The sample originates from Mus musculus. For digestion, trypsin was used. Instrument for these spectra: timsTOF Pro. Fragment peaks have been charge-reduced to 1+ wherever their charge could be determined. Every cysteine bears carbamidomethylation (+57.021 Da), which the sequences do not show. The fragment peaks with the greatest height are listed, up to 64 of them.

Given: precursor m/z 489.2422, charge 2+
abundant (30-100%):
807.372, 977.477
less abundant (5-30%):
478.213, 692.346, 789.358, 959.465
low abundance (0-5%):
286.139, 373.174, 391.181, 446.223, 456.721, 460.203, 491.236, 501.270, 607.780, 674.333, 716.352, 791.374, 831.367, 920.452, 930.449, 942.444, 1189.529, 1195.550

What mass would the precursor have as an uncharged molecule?
Evaluating 2 × (m/z − 1.00728) gives 976.470 Da.

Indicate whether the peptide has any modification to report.
Yes; hydroxyisobutyrylation on K4.

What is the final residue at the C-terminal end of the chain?
The residue is lysine (K).

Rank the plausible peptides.
1. GLDK(hib)SEDK [good, 90%]

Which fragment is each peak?
b3 at 286.139 | y3-H2O at 373.174 | y3 at 391.181 | y4-H2O at 460.203 | y4 at 478.213 | y5-H2O at 674.333 | y5 at 692.346 | y6-H2O at 789.358 | y6 at 807.372 | b7 at 831.367 | y7 at 920.452 | parent at 977.477

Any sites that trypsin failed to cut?
None were missed.